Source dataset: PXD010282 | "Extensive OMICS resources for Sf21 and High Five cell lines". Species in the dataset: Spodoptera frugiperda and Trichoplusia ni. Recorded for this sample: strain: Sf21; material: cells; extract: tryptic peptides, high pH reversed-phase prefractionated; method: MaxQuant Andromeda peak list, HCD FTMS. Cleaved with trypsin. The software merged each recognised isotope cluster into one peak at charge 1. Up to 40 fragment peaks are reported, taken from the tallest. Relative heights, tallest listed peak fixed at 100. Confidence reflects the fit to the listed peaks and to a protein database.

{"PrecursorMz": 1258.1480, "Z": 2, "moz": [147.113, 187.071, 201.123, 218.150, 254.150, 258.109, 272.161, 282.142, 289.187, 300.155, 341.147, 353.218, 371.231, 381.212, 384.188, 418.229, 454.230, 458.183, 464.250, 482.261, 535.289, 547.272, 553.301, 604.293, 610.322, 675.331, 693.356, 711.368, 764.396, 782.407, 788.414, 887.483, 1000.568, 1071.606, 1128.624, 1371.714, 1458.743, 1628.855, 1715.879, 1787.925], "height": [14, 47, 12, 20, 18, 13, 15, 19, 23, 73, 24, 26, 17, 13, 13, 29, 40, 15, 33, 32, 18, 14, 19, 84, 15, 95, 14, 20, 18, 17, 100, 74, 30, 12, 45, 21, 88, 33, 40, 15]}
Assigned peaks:
mz,ion
147.11,y1 +K
218.15,y2 +A
289.19,y3 +A
418.23,y4 +E
547.27,y5 +E
604.29,y6 +G
675.33,y7 +A
788.41,y8 +L
887.48,y9 +V
1000.57,y10 +I
1071.61,y11 +A
1128.62,y12 +G
1371.71,y15 +DGA
1458.74,y16 +S
1628.86,y18 +GI
1715.88,y19 +S
187.07,b2 +EG
300.16,b3 +L
201.12,y2-NH3
282.14,b3-H2O
381.21,b4-H2O
482.26,b5-H2O
553.30,b6-H2O
610.32,b7-H2O
711.37,b8-H2O
782.41,b9-H2O
272.16,a3
258.11,AGE internal
371.23,GLVT internal
Putative peptide: EGLVTAGTASGISDGAGAIVLAGEEAAK - 50%; else EGIVTAGTASGISDGAGAIVLAGEEAAK - 50%
Mass alone cannot separate the I and L versions.
Measured neutral mass: 2514.281 Da